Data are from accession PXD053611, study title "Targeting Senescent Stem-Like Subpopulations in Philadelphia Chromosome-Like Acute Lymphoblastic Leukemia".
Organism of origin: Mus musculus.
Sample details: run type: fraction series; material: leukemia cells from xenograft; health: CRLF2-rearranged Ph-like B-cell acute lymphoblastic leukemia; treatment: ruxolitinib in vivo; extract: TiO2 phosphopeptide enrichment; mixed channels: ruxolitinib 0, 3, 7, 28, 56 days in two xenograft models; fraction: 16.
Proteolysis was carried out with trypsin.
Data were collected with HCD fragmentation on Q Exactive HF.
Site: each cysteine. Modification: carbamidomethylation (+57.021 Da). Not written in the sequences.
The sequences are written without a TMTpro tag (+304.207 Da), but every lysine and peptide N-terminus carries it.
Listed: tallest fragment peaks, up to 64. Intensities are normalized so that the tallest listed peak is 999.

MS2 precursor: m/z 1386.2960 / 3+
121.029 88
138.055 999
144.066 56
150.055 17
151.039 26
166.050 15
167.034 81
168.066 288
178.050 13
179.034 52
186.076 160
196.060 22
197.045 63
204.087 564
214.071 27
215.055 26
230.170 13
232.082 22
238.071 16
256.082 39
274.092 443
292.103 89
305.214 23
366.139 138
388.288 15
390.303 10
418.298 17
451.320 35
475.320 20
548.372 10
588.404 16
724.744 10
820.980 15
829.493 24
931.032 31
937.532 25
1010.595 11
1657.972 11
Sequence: LGIYADVGNK with an N-glycan of about 2499 Da, composition not settled 90%
Observed mass: 4155.866 Da
Matched peaks:
121.029 88 none
138.055 999 oxonium HexNAc fragment
144.066 56 oxonium HexNAc fragment
150.055 17 none
151.039 26 none
166.050 15 none
167.034 81 none
168.066 288 oxonium HexNAc-2H2O
178.050 13 none
179.034 52 none
186.076 160 oxonium HexNAc-H2O
196.060 22 none
197.045 63 none
204.087 564 oxonium HexNAc
214.071 27 none
215.055 26 none
230.170 13 none
232.082 22 none
238.071 16 none
256.082 39 none
274.092 443 none
292.103 89 none
305.214 23 whole tag
366.139 138 oxonium HexHexNAc
388.288 15 none
390.303 10 a1
418.298 17 b1
451.320 35 y1
475.320 20 b2
548.372 10 none
588.404 16 b3
724.744 10 none
820.980 15 none
829.493 24 Y0^2
931.032 31 Y1^2
937.532 25 b6
1010.595 11 none
1657.972 11 Y0